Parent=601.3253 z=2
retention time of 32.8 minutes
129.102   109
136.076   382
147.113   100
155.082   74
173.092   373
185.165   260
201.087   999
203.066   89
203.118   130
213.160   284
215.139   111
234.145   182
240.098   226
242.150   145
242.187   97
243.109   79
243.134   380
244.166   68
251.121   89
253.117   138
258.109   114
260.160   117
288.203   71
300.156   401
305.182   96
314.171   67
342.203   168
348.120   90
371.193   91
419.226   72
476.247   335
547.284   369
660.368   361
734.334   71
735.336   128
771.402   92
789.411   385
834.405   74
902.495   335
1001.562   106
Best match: AEVLELAGNASK (very high)
Intensity explained: 75%
Cleavages seen: 10 of 11
Measured neutral mass: 1200.636 Da
Stretches of unproven order: A1-E2
Ion assignments: 147.11 (y1), 234.15 (y2), 305.18 (y3), 419.23 (y4), 476.25 (y5), 547.28 (y6), 660.37 (y7), 789.41 (y8), 902.50 (y9), 1001.56 (y10), 201.09 (b2), 300.16 (b3), 129.10 (y1-H2O), 771.40 (y8-H2O), 173.09 (a2), 185.17 (int VL-CO), 213.16 (int VL), 215.14 (int LE-CO), 242.15 (int LAG), 243.11 (int AGN), 243.13 (int LE), 314.17 (int ELA), 342.20 (int EVL), 371.19 (int ELAG)

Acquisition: Source species: Homo sapiens. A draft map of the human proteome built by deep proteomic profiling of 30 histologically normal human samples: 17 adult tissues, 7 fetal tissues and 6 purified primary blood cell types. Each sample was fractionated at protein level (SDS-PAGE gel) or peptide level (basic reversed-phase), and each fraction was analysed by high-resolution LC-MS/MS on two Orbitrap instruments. Sample details: clinical group: histologically normal; time: adult; material: monocytes; extract: basic reversed-phase peptide fractionation; method: basic reversed-phase fractionation, LTQ Orbitrap Elite; fraction: 16. Ion dissociation was performed by HCD.